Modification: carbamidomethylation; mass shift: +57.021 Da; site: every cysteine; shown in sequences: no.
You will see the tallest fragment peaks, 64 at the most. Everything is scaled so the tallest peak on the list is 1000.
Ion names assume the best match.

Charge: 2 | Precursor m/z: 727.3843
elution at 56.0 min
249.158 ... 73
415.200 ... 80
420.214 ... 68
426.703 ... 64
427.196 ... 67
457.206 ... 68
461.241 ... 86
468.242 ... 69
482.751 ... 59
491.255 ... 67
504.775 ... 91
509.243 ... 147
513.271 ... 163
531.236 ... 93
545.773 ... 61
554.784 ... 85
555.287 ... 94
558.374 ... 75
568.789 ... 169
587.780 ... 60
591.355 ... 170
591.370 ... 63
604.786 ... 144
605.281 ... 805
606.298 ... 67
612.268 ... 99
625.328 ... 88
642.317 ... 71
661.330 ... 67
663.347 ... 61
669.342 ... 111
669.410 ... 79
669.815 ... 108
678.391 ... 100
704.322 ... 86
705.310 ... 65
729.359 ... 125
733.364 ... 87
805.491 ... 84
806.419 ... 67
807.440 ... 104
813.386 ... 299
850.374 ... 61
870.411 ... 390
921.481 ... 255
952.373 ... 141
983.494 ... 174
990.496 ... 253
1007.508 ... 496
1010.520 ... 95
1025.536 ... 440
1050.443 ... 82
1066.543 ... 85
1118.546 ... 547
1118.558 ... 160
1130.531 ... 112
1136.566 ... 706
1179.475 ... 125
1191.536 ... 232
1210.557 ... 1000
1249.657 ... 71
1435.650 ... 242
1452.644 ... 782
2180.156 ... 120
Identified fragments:
591.355  b6
678.391  b7
807.440  b8
921.481  b9
461.241  b9^2+
1136.566  b11
568.789  b11^2+
1249.657  b12
625.328  b12^2+
669.342  y13-NH3^2+
990.496  b10-H2O
1118.558  b11-H2O
Rank 1: VGLAHLSENSQISV (0.90)
Modified residues: none | Theoretical neutral mass: 1452.7573 Da | Error: -2.2 ppm | Matched intensity: 20% | From protein: Nothepsin isoform X1 (nots, A0A6P6ME74)

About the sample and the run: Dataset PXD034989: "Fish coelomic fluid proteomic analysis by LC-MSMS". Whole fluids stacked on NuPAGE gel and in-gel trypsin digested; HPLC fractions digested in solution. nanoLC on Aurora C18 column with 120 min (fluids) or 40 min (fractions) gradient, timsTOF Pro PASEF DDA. Digestion: trypsin. Mass spectrometer: timsTOF Pro.